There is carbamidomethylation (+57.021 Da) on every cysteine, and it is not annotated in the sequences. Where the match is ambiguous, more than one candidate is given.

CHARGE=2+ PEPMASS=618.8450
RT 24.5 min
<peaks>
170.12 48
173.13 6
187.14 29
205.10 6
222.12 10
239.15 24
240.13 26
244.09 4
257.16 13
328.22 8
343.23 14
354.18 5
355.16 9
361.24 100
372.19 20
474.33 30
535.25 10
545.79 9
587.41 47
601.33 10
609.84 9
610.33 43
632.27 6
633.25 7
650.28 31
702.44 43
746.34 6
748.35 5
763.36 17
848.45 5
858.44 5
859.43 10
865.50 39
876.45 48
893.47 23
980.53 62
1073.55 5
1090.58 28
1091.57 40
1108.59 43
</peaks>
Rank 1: KQDYDLIK(hib)K
Confidence: 0.90
Close rivals: none close
Molecular formula: C56H93N13O18 | Theoretical neutral mass: 1235.6762 Da | Mass error: -0.6 ppm | Share of listed intensity explained: 85% | Bond coverage: 8 of 8 | Neutral mass: 1235.675 Da | Stretches of unproven order: none
Assigned peaks:
<peaks>
170.12 48 [n/a]
173.13 6 [n/a]
187.14 29 [n/a]
205.10 6 [n/a]
222.12 10 [n/a]
239.15 24 [b2-H2O]
240.13 26 [b2-NH3]
244.09 4 [internal-QD]
257.16 13 [b2]
328.22 8 [internal-IK(hib)]
343.23 14 [y2-H2O]
354.18 5 [b3-H2O]
355.16 9 [b3-NH3]
361.24 100 [y2]
372.19 20 [b3]
474.33 30 [y3]
535.25 10 [b4]
545.79 9 [b8++]
587.41 47 [y4]
601.33 10 [n/a]
609.84 9 [prec-H2O++]
610.33 43 [prec-NH3++]
632.27 6 [b5-H2O]
633.25 7 [b5-NH3]
650.28 31 [b5]
702.44 43 [y5]
746.34 6 [b6-NH3]
748.35 5 [n/a]
763.36 17 [b6]
848.45 5 [a7]
858.44 5 [b7-H2O]
859.43 10 [b7-NH3]
865.50 39 [y6]
876.45 48 [b7]
893.47 23 [n/a]
980.53 62 [y7]
1073.55 5 [b8-NH3]
1090.58 28 [b8]
1091.57 40 [y8-NH3]
1108.59 43 [y8]
</peaks>

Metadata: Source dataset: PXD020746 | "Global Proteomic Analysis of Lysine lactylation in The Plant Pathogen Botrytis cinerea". Experimental condition: organism: Botrytis cinerea; strain: B05.10; material: mycelium; genotype: wild type; medium: YEPD; extract: anti-lactyllysine enriched tryptic peptides. Proteins were cut into peptides with trypsin. Instrument used: Q Exactive HF. Fragmentation used: HCD.